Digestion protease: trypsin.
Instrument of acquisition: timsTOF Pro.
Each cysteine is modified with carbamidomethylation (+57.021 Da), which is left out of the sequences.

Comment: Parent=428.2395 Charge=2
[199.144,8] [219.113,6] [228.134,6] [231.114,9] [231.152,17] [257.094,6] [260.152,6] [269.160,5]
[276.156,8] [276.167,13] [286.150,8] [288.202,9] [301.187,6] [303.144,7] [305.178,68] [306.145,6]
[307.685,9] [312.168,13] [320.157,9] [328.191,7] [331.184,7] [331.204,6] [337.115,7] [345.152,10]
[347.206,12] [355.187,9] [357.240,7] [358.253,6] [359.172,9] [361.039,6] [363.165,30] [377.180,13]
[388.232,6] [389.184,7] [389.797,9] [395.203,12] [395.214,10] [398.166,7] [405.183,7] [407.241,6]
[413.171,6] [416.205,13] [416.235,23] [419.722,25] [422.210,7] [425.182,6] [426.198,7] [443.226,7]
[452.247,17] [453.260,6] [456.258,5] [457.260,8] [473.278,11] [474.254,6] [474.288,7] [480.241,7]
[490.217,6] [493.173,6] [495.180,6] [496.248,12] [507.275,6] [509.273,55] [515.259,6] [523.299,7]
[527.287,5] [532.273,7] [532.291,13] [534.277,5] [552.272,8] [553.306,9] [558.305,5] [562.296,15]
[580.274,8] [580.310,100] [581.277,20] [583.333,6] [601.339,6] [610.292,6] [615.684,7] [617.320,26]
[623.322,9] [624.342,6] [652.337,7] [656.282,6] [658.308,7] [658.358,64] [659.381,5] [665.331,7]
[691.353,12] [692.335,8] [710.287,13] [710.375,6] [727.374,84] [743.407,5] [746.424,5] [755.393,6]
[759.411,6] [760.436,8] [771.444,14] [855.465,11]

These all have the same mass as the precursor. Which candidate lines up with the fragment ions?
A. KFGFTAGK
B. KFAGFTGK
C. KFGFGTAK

KFAGFTGK, labeled B.

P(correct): 0.99
What each peak is: b5++ (276.16) | b2 (276.17) | y3 (305.18) | internal GFT (306.15) | b3 (347.21) | b7++ (355.19) | internal GFTG (363.17) | internal AGFT (377.18) | precursor-NH3++ (419.72) | y4 (452.25) | y5 (509.27) | b5-NH3 (534.28) | y6-H2O (562.30) | y6 (580.31) | a6 (624.34) | b6 (652.34) | b7-H2O (691.35) | b7-NH3 (692.34) | y7 (727.37) | precursor (855.47)